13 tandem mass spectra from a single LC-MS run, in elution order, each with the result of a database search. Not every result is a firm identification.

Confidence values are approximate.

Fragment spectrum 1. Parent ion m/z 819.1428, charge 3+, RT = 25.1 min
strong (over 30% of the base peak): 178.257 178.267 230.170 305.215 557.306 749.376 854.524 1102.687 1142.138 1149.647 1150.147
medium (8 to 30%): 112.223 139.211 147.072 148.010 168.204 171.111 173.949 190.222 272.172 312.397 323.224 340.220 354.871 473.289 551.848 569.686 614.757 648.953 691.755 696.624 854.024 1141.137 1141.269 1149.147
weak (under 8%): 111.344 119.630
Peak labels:
y2	272.172
y5	557.306
y7	1102.687
y7^2+	551.848
y10^2+	854.024
b4	749.376
tag ion	305.215
y10^2+ iso1	854.524
Likeliest peptide: [TMTpro]-SNQN[Deamidated]GK[TMTpro]DLK[TMTpro]PSTPR (tentative)
Precursor neutral mass: 2454.407 Da

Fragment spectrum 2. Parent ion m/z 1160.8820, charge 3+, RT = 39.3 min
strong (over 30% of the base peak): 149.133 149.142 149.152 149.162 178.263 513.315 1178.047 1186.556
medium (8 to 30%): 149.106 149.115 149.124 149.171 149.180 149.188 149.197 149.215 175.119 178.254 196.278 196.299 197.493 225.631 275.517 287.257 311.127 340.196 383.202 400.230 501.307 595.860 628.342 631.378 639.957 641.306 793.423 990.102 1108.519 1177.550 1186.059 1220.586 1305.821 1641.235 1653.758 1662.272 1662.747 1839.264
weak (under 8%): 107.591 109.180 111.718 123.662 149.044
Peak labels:
y1	175.119
y3	400.230
y4	513.315
y5	628.342
y19^2+	1186.059
b5	793.423
b8	1108.519
b19^2+	1220.586
y3-17	383.202
y19-17^2+	1177.550
y19-17^2+ iso1	1178.047
y19^2+ iso1	1186.556
Likeliest peptide: [TMTpro]-GTC[Carbamidomethyl]VAAEDQRPINYC[Carbamidomethyl]ETGLHNC[Carbamidomethyl]DIPQR picked at isotope +2 (fairly confident)
Theoretical neutral mass: 3477.6148 Da
Matched intensity: 31%
Backbone bonds with an ion: 7 of 26
Precursor neutral mass: 3479.624 Da (M+2 peak)

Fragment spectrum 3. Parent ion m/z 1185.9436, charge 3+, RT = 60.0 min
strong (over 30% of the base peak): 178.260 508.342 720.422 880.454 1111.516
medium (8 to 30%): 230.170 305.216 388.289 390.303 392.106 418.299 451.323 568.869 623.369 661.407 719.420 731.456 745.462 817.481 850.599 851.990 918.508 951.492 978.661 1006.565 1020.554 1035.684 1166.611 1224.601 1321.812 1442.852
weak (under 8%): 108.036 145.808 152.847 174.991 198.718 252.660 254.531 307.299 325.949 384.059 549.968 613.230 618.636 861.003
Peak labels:
y1	451.323
y2	508.342
y3	623.369
y4	720.422
y5	880.454
y6	951.492
y7	1111.516
y8	1224.601
b1	418.299
b2	850.599
b3	978.661
b4	1035.684
b5^2+	568.869
b7	1321.812
b7^2+	661.407
b9^2+	745.462
b11^2+	817.481
b12^2+	861.003
b13^2+	918.508
b15^2+	1020.554
b17^2+	1166.611
b12-18^2+	851.990
a1	390.303
C[Carbamidomethyl]AC[Carbamidomethyl] internal	392.106
tag ion	305.216
Likeliest peptide: [TMTpro]-LK[TMTpro]QGTQGPAGSSN[Deamidated]GFYEIC[Carbamidomethyl]AC[Carbamidomethyl]PDGK[TMTpro] (confident)
Theoretical neutral mass: 3554.7955 Da
Precursor error: +3.8 ppm
Matched intensity: 72%
Backbone bonds with an ion: 19 of 24
Precursor neutral mass: 3554.809 Da

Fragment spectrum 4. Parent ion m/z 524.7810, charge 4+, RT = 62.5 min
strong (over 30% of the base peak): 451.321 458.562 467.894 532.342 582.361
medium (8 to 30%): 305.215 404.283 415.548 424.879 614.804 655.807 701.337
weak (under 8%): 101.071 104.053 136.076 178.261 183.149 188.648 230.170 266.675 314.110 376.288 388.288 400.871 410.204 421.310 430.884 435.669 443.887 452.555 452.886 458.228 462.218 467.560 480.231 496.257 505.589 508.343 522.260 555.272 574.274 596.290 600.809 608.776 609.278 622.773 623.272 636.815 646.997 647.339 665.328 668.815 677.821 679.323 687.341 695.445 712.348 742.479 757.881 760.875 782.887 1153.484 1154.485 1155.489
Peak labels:
y1	451.321
y2	582.361
y3	695.445
y8^2+	596.290
y9^2+	677.821
y11^2+	782.887
b1	404.283
b2	532.342
b4	742.479
y5-17^2+	480.231
y9-18^2+	668.815
a1	376.288
immonium Q	101.071
immonium M	104.053
immonium Y	136.076
tag ion	305.215
Likeliest peptide: [TMTpro]-VQPIYGGTNEIMK[TMTpro] and a calcium ion in place of two protons (+37.947 Da), position not fixed by the fragments (fairly confident)
Precursor neutral mass: 2095.095 Da

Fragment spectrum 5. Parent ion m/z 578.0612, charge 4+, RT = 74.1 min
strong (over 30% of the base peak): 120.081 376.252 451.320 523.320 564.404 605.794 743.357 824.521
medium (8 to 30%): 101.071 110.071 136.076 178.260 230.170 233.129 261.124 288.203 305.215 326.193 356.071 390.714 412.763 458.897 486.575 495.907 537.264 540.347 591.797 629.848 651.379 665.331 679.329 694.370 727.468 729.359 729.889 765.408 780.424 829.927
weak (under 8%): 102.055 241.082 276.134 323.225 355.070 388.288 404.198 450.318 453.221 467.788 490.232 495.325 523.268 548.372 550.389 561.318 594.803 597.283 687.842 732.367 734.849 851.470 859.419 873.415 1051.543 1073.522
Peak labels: no ion series assigned
Likeliest peptide: no confident match
Precursor neutral mass: 2308.216 Da

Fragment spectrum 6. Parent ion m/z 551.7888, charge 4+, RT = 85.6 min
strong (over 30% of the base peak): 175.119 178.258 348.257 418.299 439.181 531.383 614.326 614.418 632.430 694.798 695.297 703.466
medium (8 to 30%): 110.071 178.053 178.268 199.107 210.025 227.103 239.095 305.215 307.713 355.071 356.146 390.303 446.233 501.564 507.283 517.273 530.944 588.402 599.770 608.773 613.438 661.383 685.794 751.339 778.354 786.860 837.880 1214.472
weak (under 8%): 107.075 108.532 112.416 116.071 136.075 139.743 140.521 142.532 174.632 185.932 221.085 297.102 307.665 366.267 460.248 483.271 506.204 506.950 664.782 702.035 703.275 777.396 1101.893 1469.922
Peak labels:
y1	175.119
y4	446.233
y5	517.273
y6	614.326
y6^2+	307.665
y11^2+	608.773
y13^2+	694.798
y14^2+	751.339
y15^2+	786.860
b1	418.299
b2	531.383
b3	632.430
b4	703.466
y11-18^2+	599.770
y13-18^2+	685.794
b3-18	614.418
a1	390.303
immonium H	110.071
tag ion	305.215
y13^2+ iso1	695.297
Likeliest peptide: [TMTpro]-LITAIGDVVNHDPAVGDR plus a calcium ion in place of two protons (+37.947 Da), site not determined (fairly confident)
Precursor neutral mass: 2203.126 Da

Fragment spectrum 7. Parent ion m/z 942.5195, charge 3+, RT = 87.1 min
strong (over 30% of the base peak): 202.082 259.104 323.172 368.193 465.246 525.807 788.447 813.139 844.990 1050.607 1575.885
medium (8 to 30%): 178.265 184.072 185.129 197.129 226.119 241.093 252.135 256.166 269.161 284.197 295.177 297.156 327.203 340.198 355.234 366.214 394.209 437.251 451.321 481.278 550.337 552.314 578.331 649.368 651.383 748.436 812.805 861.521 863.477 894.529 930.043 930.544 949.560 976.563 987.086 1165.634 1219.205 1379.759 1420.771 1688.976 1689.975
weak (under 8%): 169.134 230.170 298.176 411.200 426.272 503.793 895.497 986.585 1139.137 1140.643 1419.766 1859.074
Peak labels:
y1	451.321
y5	949.560
y6	1050.607
y6^2+	525.807
y7	1165.634
y9	1379.759
y11	1575.885
y11^2+	788.447
y12	1688.976
y12^2+	844.990
y13^2+	894.529
y14	1859.074
y14^2+	930.043
y15^2+	986.585
b2	202.082
b3	259.104
b2-18	184.072
b3-18	241.093
PGA internal	226.119
PPG internal	252.135
AAI internal	256.166
IAV internal	284.197
PGAA internal	297.156
PVT internal	298.176
PPGA internal	323.172
AAAI internal	327.203
AIAV internal	355.234
PGAAA internal	368.193
PPGAA internal	394.209
PPGAAA internal	465.246
PGAAAI internal	481.278
y14^2+ iso1	930.544
y15^2+ iso1	987.086
y12 iso1	1689.975
Likeliest peptide: NSGMPPGAAAIAVLPVTLDTPMNRK[TMTpro] (confident)
Theoretical neutral mass: 2824.5264 Da
Precursor error: +3.6 ppm
Matched intensity: 63%
Backbone bonds with an ion: 12 of 24
Precursor neutral mass: 2824.537 Da

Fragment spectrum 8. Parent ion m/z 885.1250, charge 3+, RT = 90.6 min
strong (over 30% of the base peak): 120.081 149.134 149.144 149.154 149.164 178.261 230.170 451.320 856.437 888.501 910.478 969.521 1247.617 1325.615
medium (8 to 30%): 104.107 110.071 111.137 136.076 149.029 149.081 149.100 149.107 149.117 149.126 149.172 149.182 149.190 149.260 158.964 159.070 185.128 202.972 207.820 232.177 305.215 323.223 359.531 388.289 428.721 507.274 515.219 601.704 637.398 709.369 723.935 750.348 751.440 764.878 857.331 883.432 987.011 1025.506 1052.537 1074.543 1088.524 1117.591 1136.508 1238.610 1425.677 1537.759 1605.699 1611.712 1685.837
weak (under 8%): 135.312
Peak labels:
y1	451.320
y2	637.398
y3	751.440
y4	888.501
y5	1025.506
y8	1325.615
y10	1537.759
b2	507.274
b4	709.369
b5	856.437
b6	969.521
immonium H	110.071
immonium F	120.081
tag ion	305.215
Likeliest peptide: [TMTpro]-SDTTFLFLVGQDDHNWK[TMTpro], carrying a sodium ion in place of a proton (+21.982 Da) at an undetermined site (fairly confident)
Precursor neutral mass: 2652.353 Da

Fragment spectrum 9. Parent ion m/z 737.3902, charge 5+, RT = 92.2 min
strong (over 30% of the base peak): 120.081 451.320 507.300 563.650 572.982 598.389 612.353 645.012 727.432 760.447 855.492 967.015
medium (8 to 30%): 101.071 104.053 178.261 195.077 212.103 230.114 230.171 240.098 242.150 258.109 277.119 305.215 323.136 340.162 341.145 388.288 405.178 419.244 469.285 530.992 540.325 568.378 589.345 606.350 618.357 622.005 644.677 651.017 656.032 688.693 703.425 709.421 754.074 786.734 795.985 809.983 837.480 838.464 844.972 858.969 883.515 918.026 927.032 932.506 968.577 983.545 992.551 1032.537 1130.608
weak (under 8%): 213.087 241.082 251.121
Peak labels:
y1	451.320
y2	598.389
y3	727.432
y4	855.492
y5	968.577
b4^2+	568.378
b10^2+	858.969
b10^3+	572.982
b11^2+	932.506
b11^3+	622.005
b12^3+	651.017
b15^3+	786.734
y3-18	709.421
y4-18	837.480
y4-17	838.464
y4-18^2+	419.244
b8-98^2+	703.425
b9-98^2+	760.447
b10-98^2+	809.983
b11-98^2+	883.515
b12-98^2+	927.032
b12-18^2+	967.015
b13-98^2+	992.551
b13-18^2+	1032.537
b15-98^2+	1130.608
QT-18 internal	212.103
QT internal	230.114
EQ-18 internal	240.098
QI internal	242.150
EQ internal	258.109
FE internal	277.119
FEQ internal	405.178
immonium Q	101.071
immonium M	104.053
immonium F	120.081
tag ion	305.215
Likeliest peptide: [TMTpro]-K[TMTpro]RIEGGSS[Phospho]NVFSMFEQTQIQEFK[TMTpro] (tentative); [TMTpro]-K[TMTpro]RIEGGS[Phospho]SNVFSMFEQTQIQEFK[TMTpro] (doubtful)
Localization is not certain.
Precursor neutral mass: 3681.915 Da

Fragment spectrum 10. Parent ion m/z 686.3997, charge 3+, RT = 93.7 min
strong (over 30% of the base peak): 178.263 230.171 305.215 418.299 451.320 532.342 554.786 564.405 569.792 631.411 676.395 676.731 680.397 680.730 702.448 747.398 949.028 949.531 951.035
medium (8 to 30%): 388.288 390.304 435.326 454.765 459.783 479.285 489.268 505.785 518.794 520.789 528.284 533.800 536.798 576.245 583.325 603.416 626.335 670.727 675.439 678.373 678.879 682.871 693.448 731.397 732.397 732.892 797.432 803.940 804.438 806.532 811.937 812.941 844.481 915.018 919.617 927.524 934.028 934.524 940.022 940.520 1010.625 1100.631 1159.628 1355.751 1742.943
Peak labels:
y1	451.320
y2	564.405
y3	693.448
y4	806.532
y5	919.617
y6^2+	536.798
y7	1159.628
y9	1355.751
y9^2+	678.373
b1	418.299
b2	532.342
b3	631.411
b4	702.448
y3-18	675.439
y6-17^2+	528.284
y12-17^2+	811.937
a1	390.304
a3	603.416
precursor-18^3+	680.397
precursor-17^3+	680.730
tag ion	305.215
y9^2+ iso1	678.879
Likeliest peptide: [TMTpro]-LNVAPVSDIIEIK[TMTpro] with a calcium ion in place of two protons (+37.947 Da) (unlocalised) (fairly confident)
Precursor neutral mass: 2056.177 Da

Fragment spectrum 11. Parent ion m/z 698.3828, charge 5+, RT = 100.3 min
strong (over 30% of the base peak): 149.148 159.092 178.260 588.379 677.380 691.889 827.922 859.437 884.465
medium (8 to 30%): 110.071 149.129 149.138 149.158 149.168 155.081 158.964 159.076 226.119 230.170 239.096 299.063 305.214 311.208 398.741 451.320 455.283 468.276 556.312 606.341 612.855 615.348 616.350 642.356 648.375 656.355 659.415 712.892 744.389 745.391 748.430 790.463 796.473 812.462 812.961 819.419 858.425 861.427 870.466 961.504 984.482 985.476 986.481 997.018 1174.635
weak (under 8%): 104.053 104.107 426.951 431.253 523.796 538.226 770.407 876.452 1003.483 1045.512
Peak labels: no ion series assigned
Likeliest peptide: not identified
Precursor neutral mass: 3486.878 Da

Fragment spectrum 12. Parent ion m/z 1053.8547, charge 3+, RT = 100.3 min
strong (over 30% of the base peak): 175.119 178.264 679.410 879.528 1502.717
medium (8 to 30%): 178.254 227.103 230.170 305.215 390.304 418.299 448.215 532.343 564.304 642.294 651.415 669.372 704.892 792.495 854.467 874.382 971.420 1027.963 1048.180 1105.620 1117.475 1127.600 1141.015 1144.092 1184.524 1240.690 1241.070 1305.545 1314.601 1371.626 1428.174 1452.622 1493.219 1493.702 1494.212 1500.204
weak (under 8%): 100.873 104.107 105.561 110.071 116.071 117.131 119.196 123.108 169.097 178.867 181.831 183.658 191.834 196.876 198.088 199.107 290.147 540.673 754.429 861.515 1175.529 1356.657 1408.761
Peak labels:
y1	175.119
y2	290.147
y4	448.215
y6	642.294
y8	874.382
y10	1117.475
y12	1305.545
y13	1452.622
y21^2+	1141.015
y22^2+	1184.524
y23^2+	1241.070
y24^2+	1314.601
y25^2+	1371.626
b1	418.299
b2	532.343
b3	679.410
b4	792.495
b5	879.528
b7	1127.600
b8	1240.690
b10	1408.761
b22^2+	1356.657
b25^2+	1493.219
y22-18^2+	1175.529
b5-18	861.515
a1	390.304
a3	651.415
precursor-17^3+	1048.180
PA internal	169.097
immonium H	110.071
tag ion	305.215
Likeliest peptide: [TMTpro]-LNFLSPELPAVAEFSTNETMGHSADR plus a sodium ion in place of a proton (+21.982 Da), site not determined (fairly confident)
Precursor neutral mass: 3158.542 Da

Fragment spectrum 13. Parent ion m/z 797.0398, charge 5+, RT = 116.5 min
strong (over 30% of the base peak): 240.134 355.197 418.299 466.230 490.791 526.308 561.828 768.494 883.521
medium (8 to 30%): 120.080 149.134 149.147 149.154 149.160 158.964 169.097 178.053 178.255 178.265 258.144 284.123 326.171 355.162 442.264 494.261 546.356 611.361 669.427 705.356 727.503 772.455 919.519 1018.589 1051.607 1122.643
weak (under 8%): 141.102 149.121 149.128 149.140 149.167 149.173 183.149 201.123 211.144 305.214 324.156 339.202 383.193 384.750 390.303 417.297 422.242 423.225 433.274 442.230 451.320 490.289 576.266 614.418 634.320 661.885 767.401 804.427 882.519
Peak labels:
y3	258.144
y4	355.197
y5	442.230
b1	418.299
b4	669.427
b5	768.494
b6	883.521
b8	1051.607
b9	1122.643
y3-18	240.134
a1	390.303
DPA internal	284.123
QLP internal	339.202
DPAA internal	355.162
VDPA internal	383.193
LSIQ internal	442.264
PPGVD internal	466.230
tag ion	305.214
Likeliest peptide: [TMTpro]-LPPGVDPAAVTSALSPEGVLSIQATPASAQAQLPSPPAA (tentative)
Precursor neutral mass: 3980.163 Da

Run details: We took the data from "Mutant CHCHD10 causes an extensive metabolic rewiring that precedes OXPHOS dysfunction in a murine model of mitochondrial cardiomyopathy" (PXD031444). This sample is of Mus musculus origin. The sample: material: heart. The enzyme used for digestion was trypsin. The fragmentation method was HCD, and the measurements were made on Orbitrap Fusion Lumos.